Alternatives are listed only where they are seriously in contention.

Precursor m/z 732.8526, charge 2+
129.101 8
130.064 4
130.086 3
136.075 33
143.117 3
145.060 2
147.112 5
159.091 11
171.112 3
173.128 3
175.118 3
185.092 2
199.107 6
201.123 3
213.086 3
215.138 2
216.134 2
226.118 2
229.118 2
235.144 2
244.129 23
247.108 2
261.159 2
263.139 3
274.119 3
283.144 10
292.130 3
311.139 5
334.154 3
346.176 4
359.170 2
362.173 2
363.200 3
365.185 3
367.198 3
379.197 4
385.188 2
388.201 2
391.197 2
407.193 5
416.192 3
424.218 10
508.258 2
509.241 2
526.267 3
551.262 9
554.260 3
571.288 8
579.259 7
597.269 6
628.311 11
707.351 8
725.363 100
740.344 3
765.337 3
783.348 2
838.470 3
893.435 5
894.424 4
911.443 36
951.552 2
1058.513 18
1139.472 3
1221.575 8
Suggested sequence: SGVYFWPGFGGYK
Reliability: secure, 99%
Matched intensity: 76% | Bond coverage: 10 of 12 | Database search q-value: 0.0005 | Precursor neutral mass: 1463.691 Da
Peak identities: 147.112 is y1, 367.198 is y3, 424.218 is y4, 571.288 is y5, 628.311 is y6, 725.363 is y7, 911.443 is y8, 1058.513 is y9, 1221.575 is y10, 145.060 is b2, 244.129 is b3, 407.193 is b4, 554.260 is b5, 740.344 is b6, 894.424 is b8, 129.101 is y1-H2O, 130.086 is y1-NH3, 226.118 is b3-H2O, 216.134 is a3, 379.197 is a4, 526.267 is a5, 235.144 is internal VY-CO, 263.139 is internal VY, 283.144 is internal YF-CO, 311.139 is internal YF, 334.154 is internal FW, 359.170 is internal PGFG, 416.192 is internal PGFGG, 579.259 is internal PGFGGY, 136.075 is imm(Y), 159.091 is imm(W)

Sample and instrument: Sample details: organism: Pseudodiploria clivosa; material: coral nubbin (tissue with skeleton). Digestion of the proteins employed trypsin. Analysis was carried out on Orbitrap Fusion Lumos.